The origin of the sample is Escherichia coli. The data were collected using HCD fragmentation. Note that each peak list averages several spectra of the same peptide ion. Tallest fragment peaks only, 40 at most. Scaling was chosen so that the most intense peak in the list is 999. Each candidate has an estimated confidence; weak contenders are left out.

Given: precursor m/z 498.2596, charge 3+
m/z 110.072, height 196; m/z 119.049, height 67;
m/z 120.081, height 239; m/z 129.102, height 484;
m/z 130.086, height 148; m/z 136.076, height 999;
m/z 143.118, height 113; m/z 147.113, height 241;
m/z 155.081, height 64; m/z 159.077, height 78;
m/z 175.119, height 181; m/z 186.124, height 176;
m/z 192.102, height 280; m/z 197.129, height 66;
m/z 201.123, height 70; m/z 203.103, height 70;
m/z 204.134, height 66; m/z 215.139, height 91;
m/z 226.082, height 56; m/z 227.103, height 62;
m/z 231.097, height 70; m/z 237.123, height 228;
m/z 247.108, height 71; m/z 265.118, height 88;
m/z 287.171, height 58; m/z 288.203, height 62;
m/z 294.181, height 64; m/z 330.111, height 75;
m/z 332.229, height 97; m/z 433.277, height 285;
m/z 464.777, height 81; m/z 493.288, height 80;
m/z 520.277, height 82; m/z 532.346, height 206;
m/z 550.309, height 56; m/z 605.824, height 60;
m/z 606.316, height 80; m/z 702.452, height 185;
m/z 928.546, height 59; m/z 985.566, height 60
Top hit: YTENGPEGLVTGKK [99%]
Elemental formula: C65H105N17O23
Calculated mass: 1491.7569 Da
Order taken from the database: Y1-T2, P6-E7, G8-L9, G12-K13
Explained peaks: y1-H2O (129.102) | y1-NH3 (130.086) | imm. Y (136.076) | y1 (147.113) | int GP (155.081) | int TG (159.077) | int GK (186.124) | int VT (201.123) | int TE-CO (203.103) | int PE (227.103) | int TE (231.097) | a2 (237.123) | b2-H2O (247.108) | b2 (265.118) | int TGK (287.171) | y3 (332.229) | y4 (433.277) | y9 2+ (464.777) | y10 2+ (493.288) | y5 (532.346) | y11 2+ (550.309) | y12-H2O 2+ (605.824) | y12-NH3 2+ (606.316) | y7 (702.452) | y9 (928.546) | y10 (985.566)